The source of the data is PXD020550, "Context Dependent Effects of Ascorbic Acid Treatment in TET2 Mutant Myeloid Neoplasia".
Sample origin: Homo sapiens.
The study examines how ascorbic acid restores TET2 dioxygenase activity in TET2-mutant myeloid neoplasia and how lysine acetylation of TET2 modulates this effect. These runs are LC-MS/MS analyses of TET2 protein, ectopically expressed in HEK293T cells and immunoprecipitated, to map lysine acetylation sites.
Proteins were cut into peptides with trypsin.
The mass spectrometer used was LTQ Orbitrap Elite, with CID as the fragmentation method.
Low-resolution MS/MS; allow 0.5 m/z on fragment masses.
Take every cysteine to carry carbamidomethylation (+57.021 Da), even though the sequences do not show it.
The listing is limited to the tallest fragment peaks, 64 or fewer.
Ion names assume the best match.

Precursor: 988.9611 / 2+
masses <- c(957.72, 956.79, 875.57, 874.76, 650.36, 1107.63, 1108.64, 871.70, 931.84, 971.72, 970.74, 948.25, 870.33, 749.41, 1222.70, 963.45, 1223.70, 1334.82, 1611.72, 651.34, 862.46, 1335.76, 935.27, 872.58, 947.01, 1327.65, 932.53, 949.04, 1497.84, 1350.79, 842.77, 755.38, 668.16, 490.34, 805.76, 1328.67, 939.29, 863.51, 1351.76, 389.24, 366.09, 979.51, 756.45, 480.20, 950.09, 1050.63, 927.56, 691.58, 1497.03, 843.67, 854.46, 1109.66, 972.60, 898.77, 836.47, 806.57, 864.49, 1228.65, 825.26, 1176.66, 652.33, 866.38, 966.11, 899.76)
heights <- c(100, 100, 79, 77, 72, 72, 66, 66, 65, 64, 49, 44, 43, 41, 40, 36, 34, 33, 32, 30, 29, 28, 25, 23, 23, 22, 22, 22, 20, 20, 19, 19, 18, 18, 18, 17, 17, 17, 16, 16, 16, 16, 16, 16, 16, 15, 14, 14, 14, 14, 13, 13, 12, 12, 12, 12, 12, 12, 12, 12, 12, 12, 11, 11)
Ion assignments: 389.24 y3 +LTR, 490.34 y4 +T, 650.36 y5 +C, 749.41 y6 +V, 862.46 y7 +L, 963.45 y8 +T, 1050.63 y9 +S, 1107.63 y10 +G, 1222.70 y11 +N[+0.9840], 1350.79 y12 +Q, 1497.84 y13 +M[+15.9949], 1611.72 y14 +N, 874.76 y15^2 +H, 931.84 y16^2 +L, 366.09 b3 +DLH, 480.20 b4 +N, 755.38 b6 +M[+15.9949]Q, 870.33 b7 +N[+0.9840], 1228.65 b11, 1327.65 b12 +V, 651.34 y5 13C, 863.51 y7 13C, 1223.70 y11 13C, 1328.67 b12 13C, 1351.76 y12 13C
Shortlist:
1. DLHNM[+15.9949]QN[+0.9840]GSTLVCTLTR: secure, 98%
Theoretical neutral mass: 1975.9092 Da
Matched intensity: 42%
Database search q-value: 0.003